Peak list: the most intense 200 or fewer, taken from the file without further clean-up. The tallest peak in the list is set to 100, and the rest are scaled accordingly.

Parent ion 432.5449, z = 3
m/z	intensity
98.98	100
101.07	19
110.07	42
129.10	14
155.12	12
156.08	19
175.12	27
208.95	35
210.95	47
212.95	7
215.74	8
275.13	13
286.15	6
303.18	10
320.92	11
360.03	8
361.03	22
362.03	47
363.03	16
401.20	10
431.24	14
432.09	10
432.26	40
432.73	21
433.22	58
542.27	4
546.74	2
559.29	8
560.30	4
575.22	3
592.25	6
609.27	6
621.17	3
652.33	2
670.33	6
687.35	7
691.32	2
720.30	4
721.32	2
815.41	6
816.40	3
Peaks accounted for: [(175.12, "y1 +R"), (303.18, "y2 +Q"), (559.29, "y4 +QQ"), (687.35, "y5 +Q"), (815.41, "y6 +Q"), (609.27, "b5"), (286.15, "y2-NH3"), (542.27, "y4-NH3"), (670.33, "y5-NH3"), (592.25, "b5-NH3"), (720.30, "b6-NH3"), (101.07, "a1"), (110.07, "H immonium"), (560.30, "y4 isotope"), (816.40, "y6 isotope")]
Interpretation: QNTHQQQQQR [confident]
Modifications: none; Molecular formula: C50H82N22O19; Monoisotopic mass: 1294.6127 Da; Error: +0.2 ppm; Matched intensity: 23%; Protein: Probable JmjC domain-containing histone demethylation protein 2C (Jmjd1c, Q69ZK6); Species: Mus musculus; Precursor neutral mass: 1294.613 Da

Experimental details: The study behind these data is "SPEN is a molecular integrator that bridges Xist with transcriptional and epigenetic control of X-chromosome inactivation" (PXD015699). Species: Mus musculus. Sample details: material: nuclear extract; extract: GFP-trap immunoprecipitate. The digestion used trypsin. MS instrument: Q Exactive HF-X | fragmentation: HCD.